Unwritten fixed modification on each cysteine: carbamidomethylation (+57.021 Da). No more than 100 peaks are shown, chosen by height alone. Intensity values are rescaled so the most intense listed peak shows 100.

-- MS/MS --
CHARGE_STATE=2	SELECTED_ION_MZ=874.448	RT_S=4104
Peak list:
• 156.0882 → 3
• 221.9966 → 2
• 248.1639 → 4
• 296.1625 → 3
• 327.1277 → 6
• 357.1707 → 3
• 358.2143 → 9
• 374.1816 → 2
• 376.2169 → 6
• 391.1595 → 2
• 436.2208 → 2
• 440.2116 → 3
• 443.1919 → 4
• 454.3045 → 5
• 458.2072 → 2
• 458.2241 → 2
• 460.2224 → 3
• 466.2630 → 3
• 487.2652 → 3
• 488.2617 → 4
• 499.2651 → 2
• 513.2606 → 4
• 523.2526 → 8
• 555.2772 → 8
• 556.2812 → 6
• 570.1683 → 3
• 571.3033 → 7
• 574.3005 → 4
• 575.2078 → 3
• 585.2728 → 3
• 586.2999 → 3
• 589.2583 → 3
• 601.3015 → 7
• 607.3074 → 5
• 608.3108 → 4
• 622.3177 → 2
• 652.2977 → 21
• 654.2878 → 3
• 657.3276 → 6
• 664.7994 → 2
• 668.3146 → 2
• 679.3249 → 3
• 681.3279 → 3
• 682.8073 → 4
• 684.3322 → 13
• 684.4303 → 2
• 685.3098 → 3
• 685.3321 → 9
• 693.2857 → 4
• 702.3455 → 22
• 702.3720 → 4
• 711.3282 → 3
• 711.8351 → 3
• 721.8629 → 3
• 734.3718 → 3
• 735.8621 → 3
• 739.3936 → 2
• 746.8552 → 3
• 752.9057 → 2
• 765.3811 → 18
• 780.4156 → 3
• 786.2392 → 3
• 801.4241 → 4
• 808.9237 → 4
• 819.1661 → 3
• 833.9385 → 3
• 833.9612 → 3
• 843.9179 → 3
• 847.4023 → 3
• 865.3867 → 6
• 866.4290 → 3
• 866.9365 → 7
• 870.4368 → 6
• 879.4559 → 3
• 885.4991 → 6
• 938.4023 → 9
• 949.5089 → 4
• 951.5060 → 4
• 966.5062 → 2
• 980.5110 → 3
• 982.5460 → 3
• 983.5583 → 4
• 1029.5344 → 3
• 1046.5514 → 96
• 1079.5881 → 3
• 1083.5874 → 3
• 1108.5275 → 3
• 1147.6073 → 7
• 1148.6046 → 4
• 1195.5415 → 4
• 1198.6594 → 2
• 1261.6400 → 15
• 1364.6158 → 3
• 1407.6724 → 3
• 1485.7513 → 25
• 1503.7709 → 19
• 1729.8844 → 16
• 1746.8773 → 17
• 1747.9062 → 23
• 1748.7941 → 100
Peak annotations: {"248.1639": "y2", "358.2143": "b3", "376.2169": "y3", "458.2241": "internal LENT", "487.2652": "b4", "523.2526": "y4", "574.3005": "y10^2", "601.3015": "b5", "622.3177": "y11-H2O^2", "652.2977": "y5", "684.3322": "b6-H2O", "685.3098": "b6-NH3", "685.3321": "b6-H2O M+1", "702.3455": "b6", "765.3811": "y6", "808.9237": "y14^2", "870.4368": "b8", "885.4991": "y8-CH4SO", "949.5089": "y8", "966.5062": "b9-NH3", "1029.5344": "y9-NH3", "1046.5514": "y9", "1079.5881": "b10-NH3", "1147.6073": "y10", "1148.6046": "y10 M+1", "1261.6400": "y11", "1485.7513": "y13-H2O", "1503.7709": "y13"}
Peptide: MLLENTPALIEM(+15.99)QTK - high
Chemical formula: C75H130N18O25S2
Theoretical neutral mass: 1746.8896 Da
Share of listed intensity explained: 45%
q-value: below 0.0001
Protein match: Carboxypeptidase B2 (cpb2, A0A6P6JKI6)
Location: 94-108

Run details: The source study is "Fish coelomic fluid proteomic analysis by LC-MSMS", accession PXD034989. Digestion enzyme: trypsin. Mass spectrometer: timsTOF Pro.